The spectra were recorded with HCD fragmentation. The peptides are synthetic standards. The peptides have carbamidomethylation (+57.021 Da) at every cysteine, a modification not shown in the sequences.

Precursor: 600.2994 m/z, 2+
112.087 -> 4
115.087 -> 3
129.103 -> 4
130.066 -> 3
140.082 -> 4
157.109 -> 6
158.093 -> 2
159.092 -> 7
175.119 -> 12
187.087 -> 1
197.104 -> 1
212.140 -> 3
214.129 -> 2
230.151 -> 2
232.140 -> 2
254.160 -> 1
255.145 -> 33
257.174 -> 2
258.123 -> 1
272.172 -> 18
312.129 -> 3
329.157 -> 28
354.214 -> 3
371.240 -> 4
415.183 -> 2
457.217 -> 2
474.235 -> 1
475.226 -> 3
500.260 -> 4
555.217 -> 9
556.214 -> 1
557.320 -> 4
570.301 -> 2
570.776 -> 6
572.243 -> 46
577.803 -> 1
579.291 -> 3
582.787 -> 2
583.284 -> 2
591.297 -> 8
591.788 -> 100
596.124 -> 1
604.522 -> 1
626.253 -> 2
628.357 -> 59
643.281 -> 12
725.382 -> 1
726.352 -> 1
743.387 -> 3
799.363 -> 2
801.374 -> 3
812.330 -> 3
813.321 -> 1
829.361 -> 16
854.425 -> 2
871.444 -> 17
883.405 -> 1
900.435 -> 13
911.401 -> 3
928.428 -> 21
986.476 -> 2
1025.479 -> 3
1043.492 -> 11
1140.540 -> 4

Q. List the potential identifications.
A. {"RGDQDAWVPR": "99%"}

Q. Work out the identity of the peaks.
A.
112.087 imm. R-NH3
157.109 y1-H2O+
158.093 y1-NH3+
159.092 imm. W
175.119 y1+
197.104 b2-NH3+
214.129 b2+
254.160 y2-H2O+
255.145 y2-NH3+
258.123 int(AW)
272.172 y2+
312.129 b3-NH3+
329.157 b3+
354.214 y3-NH3+
371.240 y3+
415.183 b7++
457.217 b4+
555.217 b5-NH3+
557.320 y4+
572.243 b5+
591.297 p-H2O++
591.788 p-NH3++
626.253 b6-NH3+
628.357 y5+
643.281 b6+
726.352 y6-NH3+
743.387 y6+
812.330 b7-NH3+
829.361 b7+
871.444 y7+
900.435 a8+
911.401 b8-NH3+
928.428 b8+
986.476 y8+
1025.479 b9+
1043.492 y9+

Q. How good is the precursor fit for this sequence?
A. We calculate m/z 600.2994, so the error is -0.1 ppm.

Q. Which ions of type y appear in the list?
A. y1, y2, y3, y4, y5, y6, y7, y8 and y9.

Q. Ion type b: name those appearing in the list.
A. b2, b3, b4, b5, b6, b7, b8 and b9.

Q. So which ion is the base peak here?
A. m/z 591.788 = p-NH3++; the whole peptide after loss of ammonia.